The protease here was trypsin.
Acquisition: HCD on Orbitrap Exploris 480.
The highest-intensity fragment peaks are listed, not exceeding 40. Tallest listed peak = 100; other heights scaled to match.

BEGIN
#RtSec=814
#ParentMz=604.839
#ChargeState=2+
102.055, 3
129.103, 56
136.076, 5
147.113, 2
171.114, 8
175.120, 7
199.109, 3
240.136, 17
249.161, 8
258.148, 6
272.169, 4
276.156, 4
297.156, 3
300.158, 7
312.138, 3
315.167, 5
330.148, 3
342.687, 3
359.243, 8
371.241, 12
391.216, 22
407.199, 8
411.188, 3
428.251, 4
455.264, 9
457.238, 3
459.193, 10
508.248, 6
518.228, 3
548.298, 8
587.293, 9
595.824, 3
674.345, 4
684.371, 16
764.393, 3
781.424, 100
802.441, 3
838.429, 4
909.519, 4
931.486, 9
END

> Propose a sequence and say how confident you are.
1) IGEKPPTDVPR - 0.99

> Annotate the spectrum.
102.055 E immonium | 171.114 b2 | 175.120 y1 | 199.109 int PT | 240.136 int EK-H2O | 258.148 int EK | 272.169 y2 | 297.156 int GEK-H2O | 300.158 b3 | 315.167 int GEK | 342.687 y6 2+ | 371.241 y3 | 391.216 y7 2+ | 411.188 int PPTD | 428.251 b4 | 455.264 y8 2+ | 548.298 y10 2+ | 595.824 precursor-H2O 2+ | 684.371 y6 | 764.393 y7-NH3 | 781.424 y7 | 838.429 b8 | 909.519 y8

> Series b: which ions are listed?
b2, b3, b4 and b8.

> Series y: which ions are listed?
y1, y2, y3, y6, y7, y8 and y10.

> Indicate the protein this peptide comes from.
Glycosyl transferase (C3Y92_01140, A0A4P6HHF6, Solidesulfovibrio carbinolicus), residues 267 to 277.

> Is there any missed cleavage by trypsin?
Zero.